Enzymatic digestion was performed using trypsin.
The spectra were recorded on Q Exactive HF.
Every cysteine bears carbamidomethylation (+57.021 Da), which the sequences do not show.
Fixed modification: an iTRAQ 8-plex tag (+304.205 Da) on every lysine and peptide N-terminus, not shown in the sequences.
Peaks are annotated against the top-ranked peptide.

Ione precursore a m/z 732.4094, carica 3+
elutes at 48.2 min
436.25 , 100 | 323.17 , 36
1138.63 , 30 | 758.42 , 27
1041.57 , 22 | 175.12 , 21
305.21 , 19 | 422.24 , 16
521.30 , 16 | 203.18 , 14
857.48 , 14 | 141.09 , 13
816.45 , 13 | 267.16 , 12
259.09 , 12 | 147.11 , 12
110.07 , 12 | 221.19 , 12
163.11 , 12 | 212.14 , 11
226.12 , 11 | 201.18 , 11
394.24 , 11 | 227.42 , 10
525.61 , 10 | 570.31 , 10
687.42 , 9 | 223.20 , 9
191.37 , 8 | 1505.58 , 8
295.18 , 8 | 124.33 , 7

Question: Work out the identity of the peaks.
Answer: 175.12 -> y1; 226.12 -> PQ internal; 323.17 -> PPQ internal; 422.24 -> PPQV internal; 436.25 -> b1; 521.30 -> y9++; 687.42 -> y6; 758.42 -> b4; 816.45 -> y7; 857.48 -> b5; 1041.57 -> y9; 1138.63 -> y10

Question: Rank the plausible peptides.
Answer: MPPQVVTPPQELIQASR [high]